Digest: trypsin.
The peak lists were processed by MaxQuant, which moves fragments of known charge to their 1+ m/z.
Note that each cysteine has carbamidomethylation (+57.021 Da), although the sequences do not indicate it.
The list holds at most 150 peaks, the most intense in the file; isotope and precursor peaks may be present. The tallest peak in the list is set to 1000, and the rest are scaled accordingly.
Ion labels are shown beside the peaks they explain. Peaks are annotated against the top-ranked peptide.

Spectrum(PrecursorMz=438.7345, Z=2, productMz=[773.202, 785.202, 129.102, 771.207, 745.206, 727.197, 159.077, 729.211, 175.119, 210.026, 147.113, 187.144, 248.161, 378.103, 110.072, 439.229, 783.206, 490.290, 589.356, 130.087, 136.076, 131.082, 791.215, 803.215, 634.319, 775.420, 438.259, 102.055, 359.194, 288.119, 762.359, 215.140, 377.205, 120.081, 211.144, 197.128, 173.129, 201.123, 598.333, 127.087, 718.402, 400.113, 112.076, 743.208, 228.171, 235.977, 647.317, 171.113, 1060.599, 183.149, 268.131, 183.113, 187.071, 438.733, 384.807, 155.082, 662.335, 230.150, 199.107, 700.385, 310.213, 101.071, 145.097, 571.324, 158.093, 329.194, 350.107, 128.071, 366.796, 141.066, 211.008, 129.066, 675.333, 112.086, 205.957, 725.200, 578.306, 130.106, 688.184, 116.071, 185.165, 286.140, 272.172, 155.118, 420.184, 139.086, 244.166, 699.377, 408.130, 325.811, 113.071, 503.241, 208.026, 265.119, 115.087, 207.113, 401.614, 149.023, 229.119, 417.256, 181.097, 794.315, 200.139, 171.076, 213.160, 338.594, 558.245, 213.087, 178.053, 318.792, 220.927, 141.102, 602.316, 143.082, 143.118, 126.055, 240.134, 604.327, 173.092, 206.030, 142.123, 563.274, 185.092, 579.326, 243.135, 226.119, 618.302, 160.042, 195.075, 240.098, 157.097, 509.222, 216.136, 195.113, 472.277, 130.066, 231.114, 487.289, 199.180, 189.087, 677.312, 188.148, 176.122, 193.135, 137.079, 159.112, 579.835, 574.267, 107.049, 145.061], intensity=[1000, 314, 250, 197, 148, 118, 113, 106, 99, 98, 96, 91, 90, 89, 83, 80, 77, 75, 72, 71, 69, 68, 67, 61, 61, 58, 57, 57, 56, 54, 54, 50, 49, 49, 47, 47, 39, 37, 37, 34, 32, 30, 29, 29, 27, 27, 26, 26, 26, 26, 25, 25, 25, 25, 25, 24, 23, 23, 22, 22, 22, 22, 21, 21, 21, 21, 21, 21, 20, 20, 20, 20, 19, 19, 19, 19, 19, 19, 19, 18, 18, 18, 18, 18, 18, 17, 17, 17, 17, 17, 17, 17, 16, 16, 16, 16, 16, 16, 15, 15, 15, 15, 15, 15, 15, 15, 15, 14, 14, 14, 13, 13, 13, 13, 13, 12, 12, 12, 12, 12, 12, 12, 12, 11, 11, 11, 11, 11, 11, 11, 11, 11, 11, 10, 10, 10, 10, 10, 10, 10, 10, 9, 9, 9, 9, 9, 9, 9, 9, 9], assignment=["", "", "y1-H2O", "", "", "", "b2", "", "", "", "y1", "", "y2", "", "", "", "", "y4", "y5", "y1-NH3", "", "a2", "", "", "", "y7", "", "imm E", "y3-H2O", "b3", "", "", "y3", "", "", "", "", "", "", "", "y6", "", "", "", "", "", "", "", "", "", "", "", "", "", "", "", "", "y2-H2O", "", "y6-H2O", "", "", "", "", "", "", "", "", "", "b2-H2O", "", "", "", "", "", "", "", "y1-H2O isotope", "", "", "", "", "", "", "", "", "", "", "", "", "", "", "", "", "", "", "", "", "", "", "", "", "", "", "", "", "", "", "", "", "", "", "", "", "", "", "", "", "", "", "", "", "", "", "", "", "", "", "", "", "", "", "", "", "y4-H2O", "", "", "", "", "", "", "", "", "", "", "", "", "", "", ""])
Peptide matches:
* TGEVIETK: highly likely
Modifications: none; Theoretical neutral mass: 875.4600 Da; Matched intensity: 20%; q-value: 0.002